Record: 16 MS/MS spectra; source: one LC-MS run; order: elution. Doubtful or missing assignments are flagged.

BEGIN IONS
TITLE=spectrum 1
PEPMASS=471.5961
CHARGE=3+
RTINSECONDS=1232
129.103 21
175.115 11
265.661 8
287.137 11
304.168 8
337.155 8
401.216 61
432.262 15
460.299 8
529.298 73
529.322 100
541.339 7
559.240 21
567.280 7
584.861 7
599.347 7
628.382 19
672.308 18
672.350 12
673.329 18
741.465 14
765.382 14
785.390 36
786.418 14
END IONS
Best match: DEKGELLVPERK
Conf.: 0.90
Modified residues: none
Chemical formula: C61H105N17O21
Fragment assignments: 432.262 [y3] | 628.382 [y5] | 741.465 [y6] | 584.861 [y10^2] | 559.240 [b5] | 129.103 [y1-18]

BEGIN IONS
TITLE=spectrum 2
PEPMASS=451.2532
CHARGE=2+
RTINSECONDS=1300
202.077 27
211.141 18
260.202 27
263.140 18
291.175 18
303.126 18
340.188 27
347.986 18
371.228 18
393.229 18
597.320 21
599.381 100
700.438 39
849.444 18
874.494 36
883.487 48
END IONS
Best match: SNTPIELK
Conf.: 0.90
Modified residues: none
Chemical formula: C39H68N10O14
Fragment assignments: 260.202 [y2] | 599.381 [y5] | 303.126 [b3] | 371.228 [y3-18] | 340.188 [int(PIE)]

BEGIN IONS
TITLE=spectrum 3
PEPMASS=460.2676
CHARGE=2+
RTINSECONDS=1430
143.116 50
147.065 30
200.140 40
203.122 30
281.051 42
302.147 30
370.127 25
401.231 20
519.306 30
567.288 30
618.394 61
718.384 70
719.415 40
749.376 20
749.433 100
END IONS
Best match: AVMVATLSK
Conf.: 0.90
Modified residues: none
Chemical formula: C40H74N10O12S
Fragment assignments: 519.306 [y5] | 618.394 [y6] | 749.433 [y7] | 302.147 [b3] | 143.116 [a2]

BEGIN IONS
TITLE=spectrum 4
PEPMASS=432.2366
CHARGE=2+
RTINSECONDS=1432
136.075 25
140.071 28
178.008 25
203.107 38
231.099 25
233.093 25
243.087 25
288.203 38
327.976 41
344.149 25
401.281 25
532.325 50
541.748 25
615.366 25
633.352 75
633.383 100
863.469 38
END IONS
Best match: TETMILR
Conf.: 0.99
Modified residues: none
Chemical formula: C36H66N10O12S
Fragment assignments: 288.203 [y2] | 401.281 [y3] | 532.325 [y4] | 633.383 [y5] | 231.099 [b2] | 615.366 [y5-18] | 863.469 [parent] | 233.093 [int(TM)]

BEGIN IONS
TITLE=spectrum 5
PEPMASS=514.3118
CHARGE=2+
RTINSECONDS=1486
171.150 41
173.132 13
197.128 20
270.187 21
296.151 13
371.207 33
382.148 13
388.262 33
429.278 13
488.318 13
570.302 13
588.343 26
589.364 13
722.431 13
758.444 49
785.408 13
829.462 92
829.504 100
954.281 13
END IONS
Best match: VVAAVEAQLK
Conf.: 0.90
Modified residues: none
Chemical formula: C46H82N12O14
Fragment assignments: 388.262 [y3] | 588.343 [y5] | 758.444 [y7] | 829.462 [y8] | 371.207 [y7-17^2] | 171.150 [a2]

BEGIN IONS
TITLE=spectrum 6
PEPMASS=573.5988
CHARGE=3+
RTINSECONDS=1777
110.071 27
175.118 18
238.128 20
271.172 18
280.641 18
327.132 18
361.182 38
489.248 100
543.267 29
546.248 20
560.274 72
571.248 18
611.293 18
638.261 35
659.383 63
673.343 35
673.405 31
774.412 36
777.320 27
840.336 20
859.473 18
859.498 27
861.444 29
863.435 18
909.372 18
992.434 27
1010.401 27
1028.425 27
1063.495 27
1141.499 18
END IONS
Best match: EM(ox)LEHMASTLAQGER
Conf.: 0.70
Not ruled out: EMLEHM(ox)ASTLAQGER [0.15]
Fragment assignments (top candidate): 175.118 [y1] | 361.182 [y3] | 489.248 [y4] | 560.274 [y5] | 280.641 [y5^2] | 774.412 [y7] | 861.444 [y8] | 638.261 [b5-18] | 840.336 [b7-18] | 1028.425 [b9-18] | 1141.499 [b10-18] | 571.248 [b10-18^2] | 110.071 [imm(H)]

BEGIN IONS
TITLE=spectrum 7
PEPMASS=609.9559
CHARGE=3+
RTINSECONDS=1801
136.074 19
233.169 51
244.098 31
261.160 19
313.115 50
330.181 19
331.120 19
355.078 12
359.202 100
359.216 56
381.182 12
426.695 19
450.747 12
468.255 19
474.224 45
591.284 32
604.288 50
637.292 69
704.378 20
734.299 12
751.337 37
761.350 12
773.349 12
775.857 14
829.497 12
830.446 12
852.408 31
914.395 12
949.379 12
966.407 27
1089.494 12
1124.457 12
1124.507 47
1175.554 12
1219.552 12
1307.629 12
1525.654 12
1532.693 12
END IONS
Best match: FIDQSISANTNYDPSR
Conf.: 0.99
Modified residues: none
Chemical formula: C78H118N22O29
Fragment assignments: 359.202 [y3] | 474.224 [y4] | 637.292 [y5] | 751.337 [y6] | 426.695 [y7^2] | 1124.507 [y10] | 261.160 [b2] | 591.284 [b5] | 734.299 [y6-17] | 1219.552 [y11-18] | 233.169 [a2] | 604.288 [parent-17^3] | 136.074 [imm(Y)]

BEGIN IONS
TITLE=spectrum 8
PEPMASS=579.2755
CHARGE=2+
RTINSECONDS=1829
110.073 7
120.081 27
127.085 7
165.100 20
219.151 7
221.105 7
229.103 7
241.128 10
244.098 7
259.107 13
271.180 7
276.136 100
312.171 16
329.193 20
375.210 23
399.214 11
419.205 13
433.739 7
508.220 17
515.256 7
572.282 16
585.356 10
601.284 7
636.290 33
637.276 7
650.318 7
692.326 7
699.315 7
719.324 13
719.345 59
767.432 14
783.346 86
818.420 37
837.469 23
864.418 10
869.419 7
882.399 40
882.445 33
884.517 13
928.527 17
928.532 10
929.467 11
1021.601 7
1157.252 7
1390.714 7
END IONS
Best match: FQVFGADAM(ox)R
Conf.: 0.90
Modified residues: oxidation on M9
Chemical formula: C51H76N14O15S
Fragment assignments: 508.220 [y4] | 636.290 [y6] | 783.346 [y7] | 882.399 [y8] | 276.136 [b2] | 375.210 [b3] | 650.318 [b6] | 329.193 [y3-64] | 515.256 [y5-64] | 572.282 [y6-64] | 719.345 [y7-64] | 818.420 [y8-64] | 864.418 [y8-18] | 259.107 [b2-17] | 120.081 [imm(F)]

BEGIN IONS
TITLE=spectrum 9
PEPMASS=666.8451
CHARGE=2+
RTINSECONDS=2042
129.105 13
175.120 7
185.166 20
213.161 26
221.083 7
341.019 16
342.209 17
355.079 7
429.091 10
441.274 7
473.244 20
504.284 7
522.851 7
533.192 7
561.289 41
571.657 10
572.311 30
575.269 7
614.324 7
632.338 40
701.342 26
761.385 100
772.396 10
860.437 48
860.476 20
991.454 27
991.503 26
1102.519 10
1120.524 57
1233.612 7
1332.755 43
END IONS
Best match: VLEMVEAGSELR
Conf.: 0.99
Modified residues: none
Chemical formula: C56H97N15O20S
Fragment assignments: 175.120 [y1] | 504.284 [y4] | 561.289 [y5] | 632.338 [y6] | 761.385 [y7] | 860.437 [y8] | 991.503 [y9] | 1120.524 [y10] | 1233.612 [y11] | 213.161 [b2] | 473.244 [b4] | 572.311 [b5] | 701.342 [b6] | 772.396 [b7] | 614.324 [y6-18] | 1102.519 [y10-18] | 185.166 [a2]

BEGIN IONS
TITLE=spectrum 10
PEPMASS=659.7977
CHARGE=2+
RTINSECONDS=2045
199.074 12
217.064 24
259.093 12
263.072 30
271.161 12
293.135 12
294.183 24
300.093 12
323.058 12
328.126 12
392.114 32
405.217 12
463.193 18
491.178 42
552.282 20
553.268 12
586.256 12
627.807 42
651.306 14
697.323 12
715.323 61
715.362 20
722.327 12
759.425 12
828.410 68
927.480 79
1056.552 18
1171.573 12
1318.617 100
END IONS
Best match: M(ox)DEVIYEEFK
Conf.: 0.99
Modified residues: oxidation on M1
Chemical formula: C59H87N11O21S
Fragment assignments: 294.183 [y2] | 715.323 [y5] | 828.410 [y6] | 927.480 [y7] | 1171.573 [y9] | 263.072 [b2] | 392.114 [b3] | 491.178 [b4] | 405.217 [y3-18] | 697.323 [y5-18] | 586.256 [b5-18] | 259.093 [int(EE)]

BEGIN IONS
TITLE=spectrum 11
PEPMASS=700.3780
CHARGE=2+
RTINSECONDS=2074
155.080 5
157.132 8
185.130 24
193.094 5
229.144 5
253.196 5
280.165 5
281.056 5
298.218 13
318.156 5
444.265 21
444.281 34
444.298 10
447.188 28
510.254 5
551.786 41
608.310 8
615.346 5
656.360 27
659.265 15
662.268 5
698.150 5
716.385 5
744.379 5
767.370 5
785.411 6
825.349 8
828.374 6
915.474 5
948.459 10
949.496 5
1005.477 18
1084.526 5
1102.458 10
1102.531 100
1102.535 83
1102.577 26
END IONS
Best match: IAIPGYEPDPSIK
Conf.: 0.99
Modified residues: none
Chemical formula: C65H102N14O20
Fragment assignments: 444.281 [y4] | 656.360 [y6] | 785.411 [y7] | 948.459 [y8] | 1005.477 [y9] | 1102.535 [y10] | 608.310 [y11^2] | 185.130 [b2] | 298.218 [b3] | 615.346 [b6] | 744.379 [b7] | 1084.526 [y10-18] | 157.132 [a2] | 155.080 [int(PG)] | 447.188 [int(PGYE)] | 510.254 [int(PDPSI)] | 659.265 [int(PGYEPD)]

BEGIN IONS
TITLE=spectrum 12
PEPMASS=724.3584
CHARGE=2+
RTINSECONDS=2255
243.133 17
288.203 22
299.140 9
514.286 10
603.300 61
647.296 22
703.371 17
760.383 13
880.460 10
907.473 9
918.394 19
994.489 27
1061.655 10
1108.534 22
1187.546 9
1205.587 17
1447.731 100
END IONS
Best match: LEPNSFIDEDLR
Conf.: 0.99
Modified residues: none
Chemical formula: C63H98N16O23
Fragment assignments: 288.203 [y2] | 647.296 [y5] | 760.383 [y6] | 994.489 [y8] | 1108.534 [y9] | 1205.587 [y10] | 603.300 [y10^2] | 243.133 [b2]

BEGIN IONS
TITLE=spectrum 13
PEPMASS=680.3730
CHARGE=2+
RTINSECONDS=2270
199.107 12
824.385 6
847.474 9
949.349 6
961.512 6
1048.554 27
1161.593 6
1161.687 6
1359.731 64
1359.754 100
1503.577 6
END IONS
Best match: TPLSNFNVGAIAR
Conf.: 0.90
Modified residues: none
Chemical formula: C60H98N18O18
Fragment assignments: 847.474 [y8] | 961.512 [y9] | 1048.554 [y10] | 199.107 [b2] | 1359.731 [parent]

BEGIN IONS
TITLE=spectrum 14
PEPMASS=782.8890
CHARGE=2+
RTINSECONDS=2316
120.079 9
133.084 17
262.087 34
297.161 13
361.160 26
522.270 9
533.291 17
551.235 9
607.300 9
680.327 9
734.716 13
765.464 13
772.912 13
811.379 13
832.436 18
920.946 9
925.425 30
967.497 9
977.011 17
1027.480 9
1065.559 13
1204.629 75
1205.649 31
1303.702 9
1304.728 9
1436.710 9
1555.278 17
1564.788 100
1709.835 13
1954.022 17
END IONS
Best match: M(ox)NVPFQLADSALDK
Conf.: 0.90
Modified residues: oxidation on M1
Chemical formula: C68H109N17O23S
Fragment assignments: 533.291 [y5] | 832.436 [y8] | 1204.629 [y11] | 1303.702 [y12] | 262.087 [b2] | 361.160 [b3] | 120.079 [imm(F)]

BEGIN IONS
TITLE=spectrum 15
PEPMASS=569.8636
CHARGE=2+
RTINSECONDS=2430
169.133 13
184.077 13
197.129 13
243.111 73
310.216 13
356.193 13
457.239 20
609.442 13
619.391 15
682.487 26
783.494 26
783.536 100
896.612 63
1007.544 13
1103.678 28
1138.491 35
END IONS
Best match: NQITLPVILK
Conf.: 0.90
Modified residues: none
Chemical formula: C53H95N13O14
Fragment assignments: 682.487 [y6] | 783.536 [y7] | 896.612 [y8] | 243.111 [b2] | 356.193 [b3] | 457.239 [b4] | 169.133 [int(PV-28)] | 197.129 [int(PV)] | 310.216 [int(LPV)]

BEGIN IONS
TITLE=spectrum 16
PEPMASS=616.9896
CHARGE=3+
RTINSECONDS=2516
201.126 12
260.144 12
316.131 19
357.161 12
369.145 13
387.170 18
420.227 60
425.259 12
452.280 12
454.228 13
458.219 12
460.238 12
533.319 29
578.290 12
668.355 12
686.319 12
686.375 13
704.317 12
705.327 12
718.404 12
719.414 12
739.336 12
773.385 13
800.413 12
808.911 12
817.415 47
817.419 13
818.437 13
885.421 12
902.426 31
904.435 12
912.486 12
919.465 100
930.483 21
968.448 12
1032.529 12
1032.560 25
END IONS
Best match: MKDIDTLISNNALWSK
Conf.: 0.90
Modified residues: none
Chemical formula: C81H133N21O26S
Fragment assignments: 420.227 [y3] | 533.319 [y4] | 919.465 [y8] | 460.238 [y8^2] | 1032.560 [y9] | 260.144 [b2] | 704.317 [b6] | 817.415 [b7] | 930.483 [b8] | 902.426 [y8-17] | 357.161 [b3-18] | 686.319 [b6-18] | 912.486 [b8-18] | 201.126 [int(IS)]

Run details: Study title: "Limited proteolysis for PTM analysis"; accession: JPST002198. Purified protein subjected to limited proteolysis with trypsin; peptides analysed by LC-MS/MS on a TripleTOF 5600. Digestion was done with trypsin. Spectra from TripleTOF 5600.